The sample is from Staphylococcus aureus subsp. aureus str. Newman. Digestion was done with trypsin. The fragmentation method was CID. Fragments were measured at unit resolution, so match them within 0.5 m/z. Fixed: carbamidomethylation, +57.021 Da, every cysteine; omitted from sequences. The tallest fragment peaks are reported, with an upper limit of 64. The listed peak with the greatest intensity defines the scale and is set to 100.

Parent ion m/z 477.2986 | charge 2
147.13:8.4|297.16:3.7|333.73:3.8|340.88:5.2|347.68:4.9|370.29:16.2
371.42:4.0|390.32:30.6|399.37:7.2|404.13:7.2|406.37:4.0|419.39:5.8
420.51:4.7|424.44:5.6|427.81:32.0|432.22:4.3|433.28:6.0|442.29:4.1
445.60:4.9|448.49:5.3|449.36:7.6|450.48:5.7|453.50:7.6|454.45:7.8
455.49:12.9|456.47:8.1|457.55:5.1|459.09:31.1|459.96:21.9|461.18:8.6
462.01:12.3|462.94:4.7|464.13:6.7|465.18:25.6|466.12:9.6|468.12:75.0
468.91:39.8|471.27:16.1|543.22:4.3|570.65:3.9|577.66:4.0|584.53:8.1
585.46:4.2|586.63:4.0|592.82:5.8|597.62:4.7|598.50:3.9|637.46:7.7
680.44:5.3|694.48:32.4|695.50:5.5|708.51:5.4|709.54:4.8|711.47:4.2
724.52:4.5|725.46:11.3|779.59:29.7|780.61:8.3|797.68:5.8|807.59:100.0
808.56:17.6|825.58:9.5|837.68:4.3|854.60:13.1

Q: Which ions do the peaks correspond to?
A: y1 147.13; b4 370.29; b4 iso1 371.42; y8++ 399.37; y9++ 427.81; precursor-H2O++ 468.12; y5 471.27; y6 584.53; y6 iso1 585.46; b7 637.46; b8 694.48; b8 iso1 695.50; a9 or y8-H2O 779.59; y8 797.68; b9 807.59; b9 iso1 808.56; y9 854.60

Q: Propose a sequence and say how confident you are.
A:
- VGGRLPGGIK (firm, 99%)

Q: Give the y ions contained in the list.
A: y1, y5, y6, y8 and y9.

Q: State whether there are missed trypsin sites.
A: Total missed: 1 (after R4).